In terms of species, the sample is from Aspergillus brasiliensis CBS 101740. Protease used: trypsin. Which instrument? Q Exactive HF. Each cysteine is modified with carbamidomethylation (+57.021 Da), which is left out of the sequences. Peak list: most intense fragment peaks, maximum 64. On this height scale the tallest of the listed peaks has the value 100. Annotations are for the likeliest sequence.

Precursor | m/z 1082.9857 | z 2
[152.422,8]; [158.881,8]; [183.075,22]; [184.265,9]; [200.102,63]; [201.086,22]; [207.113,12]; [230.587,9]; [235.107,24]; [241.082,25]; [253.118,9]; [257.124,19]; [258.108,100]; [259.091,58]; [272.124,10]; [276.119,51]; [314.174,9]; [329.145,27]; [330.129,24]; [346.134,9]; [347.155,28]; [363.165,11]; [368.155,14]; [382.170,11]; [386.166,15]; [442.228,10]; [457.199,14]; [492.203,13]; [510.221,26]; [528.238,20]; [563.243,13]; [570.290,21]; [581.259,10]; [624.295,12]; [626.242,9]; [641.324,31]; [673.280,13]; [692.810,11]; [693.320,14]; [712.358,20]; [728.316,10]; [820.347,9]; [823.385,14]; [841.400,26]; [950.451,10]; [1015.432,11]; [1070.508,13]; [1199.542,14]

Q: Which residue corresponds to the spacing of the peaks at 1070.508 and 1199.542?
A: A residue mass of 129.043, that of glutamate (E), matches the observed gap of 129.034.

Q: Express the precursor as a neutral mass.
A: The value is 2163.957 Da, the product of (m/z − 1.00728) and 2.

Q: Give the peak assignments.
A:
  183.075 int(AE-H2O)
  200.102 int(QA)
  201.086 int(AE)
  207.113 int(AY-CO)
  235.107 int(AY)
  257.124 int(QQ)
  258.108 y2-H2O
  259.091 y2-NH3
  272.124 int(AAE)
  276.119 y2
  314.174 b3
  329.145 y3-H2O
  330.129 y3-NH3
  347.155 y3
  363.165 int(YAQ)
  368.155 int(EQQ-H2O)
  386.166 int(EQQ)
  442.228 b4
  457.199 int(AEQQ)
  492.203 y4-H2O
  510.221 y4
  563.243 y5-H2O
  570.290 b5
  581.259 y5
  624.295 b6-NH3
  641.324 b6
  712.358 b7
  820.347 y8-H2O
  823.385 b8-H2O
  841.400 b8
  1070.508 b10
  1199.542 b11

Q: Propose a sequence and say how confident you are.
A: LAEQQAAETQEGAGAEAYAQE
Certainty: very strong
Could also be: -

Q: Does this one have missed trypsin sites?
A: Zero missed sites.

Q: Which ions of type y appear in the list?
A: y2, y3, y4 and y5.

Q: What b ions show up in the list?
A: b3, b4, b5, b6, b7, b8, b10 and b11.